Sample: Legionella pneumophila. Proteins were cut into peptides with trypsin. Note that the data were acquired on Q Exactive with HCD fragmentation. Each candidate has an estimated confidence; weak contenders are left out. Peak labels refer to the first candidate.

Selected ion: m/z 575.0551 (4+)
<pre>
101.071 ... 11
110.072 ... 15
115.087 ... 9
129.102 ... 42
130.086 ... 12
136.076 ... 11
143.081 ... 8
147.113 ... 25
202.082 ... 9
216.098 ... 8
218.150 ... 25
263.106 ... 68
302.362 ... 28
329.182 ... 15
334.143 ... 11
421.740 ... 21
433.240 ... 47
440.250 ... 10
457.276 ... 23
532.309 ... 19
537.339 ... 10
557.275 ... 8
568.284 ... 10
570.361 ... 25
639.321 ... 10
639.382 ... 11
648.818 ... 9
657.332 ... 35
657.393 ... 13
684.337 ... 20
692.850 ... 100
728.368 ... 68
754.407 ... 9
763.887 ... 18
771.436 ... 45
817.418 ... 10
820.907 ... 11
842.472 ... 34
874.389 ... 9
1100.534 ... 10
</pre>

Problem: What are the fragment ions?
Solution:
imm Q: 101.071
int. AA-CO: 115.087
y1-H2O: 129.102
y1-NH3: 130.086
int. AA: 143.081
y1: 147.113
int. SN: 202.082
int. SQ: 216.098
y2: 218.150
y3-NH3: 329.182
b8++: 421.740
y4: 433.240
b4-NH3: 440.250
b4: 457.276
y5: 532.309
b5: 570.361
b6-H2O: 639.382
y13-NH3++: 648.818
y13++: 657.332
b6: 657.393
y14-NH3++: 684.337
y14++: 692.850
y15++: 728.368
b7-NH3: 754.407
y16++: 763.887
b7: 771.436
y8: 817.418
y17++: 820.907
b8: 842.472
y11: 1100.534

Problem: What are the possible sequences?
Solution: KTVQLSNAAAGRPADNGNVSQAK
Probability: 99%